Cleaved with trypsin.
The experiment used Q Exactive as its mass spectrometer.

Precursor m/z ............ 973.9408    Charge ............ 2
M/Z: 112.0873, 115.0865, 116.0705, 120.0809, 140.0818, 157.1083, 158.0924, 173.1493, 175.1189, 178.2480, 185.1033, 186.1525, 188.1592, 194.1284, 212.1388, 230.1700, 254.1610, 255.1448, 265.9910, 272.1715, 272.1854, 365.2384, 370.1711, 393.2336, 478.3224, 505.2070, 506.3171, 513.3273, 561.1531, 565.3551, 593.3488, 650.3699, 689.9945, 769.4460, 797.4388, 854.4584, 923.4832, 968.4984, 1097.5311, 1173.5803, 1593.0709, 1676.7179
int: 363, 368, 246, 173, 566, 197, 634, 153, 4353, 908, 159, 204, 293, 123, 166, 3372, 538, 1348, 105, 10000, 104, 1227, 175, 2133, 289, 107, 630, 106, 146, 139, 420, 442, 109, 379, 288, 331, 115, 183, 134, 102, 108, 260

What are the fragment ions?
immonium R-NH3 112.09, immonium F 120.08, y1-H2O 157.11, y1-NH3 158.09, y1 175.12, cleaved tag 230.17, y2-H2O 254.16, y2-NH3 255.14, y2 272.17, a1 365.24, y3-NH3 370.17, b1 393.23, a2 478.32, b2 506.32, a3 565.36, b3 593.35, b4 650.37, a5 769.45, b5 797.44, b6 854.46, b7 968.50

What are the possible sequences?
{"[+229.1629]-YISGFGNEC[+57.0215]SSEDPR": "99%"}

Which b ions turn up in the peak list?
b1, b2, b3, b4, b5, b6 and b7.

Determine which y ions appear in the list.
y1 and y2.